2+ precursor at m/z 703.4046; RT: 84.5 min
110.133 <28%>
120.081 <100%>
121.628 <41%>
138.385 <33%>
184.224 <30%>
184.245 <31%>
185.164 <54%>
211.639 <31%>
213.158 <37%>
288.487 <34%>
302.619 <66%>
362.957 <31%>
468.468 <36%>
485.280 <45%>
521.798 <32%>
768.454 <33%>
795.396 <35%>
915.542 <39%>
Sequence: IVMFFLGLPNVR 0.90
Elemental formula: C68H108N16O14S | Mass error: -0.4 ppm | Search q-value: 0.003 | Neutral mass: 1404.795 Da | Order not fixed by the main ion series: I1-V2, M3-F4, F5-L8, P9-R12
Ion assignments:
* 120.081 = immonium F
* 185.164 = a(2)
* 213.158 = b(2)
* 485.280 = y(4)
* 915.542 = y(8)

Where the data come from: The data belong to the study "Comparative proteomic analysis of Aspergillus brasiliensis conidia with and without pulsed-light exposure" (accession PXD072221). The origin of the sample is Aspergillus brasiliensis CBS 101740. Sample conditions: strain: CBS 101740; material: conidia; treatment: pulsed light; dose: 1.24 J/cm2. Protein cleavage by trypsin. Run on Q Exactive HF.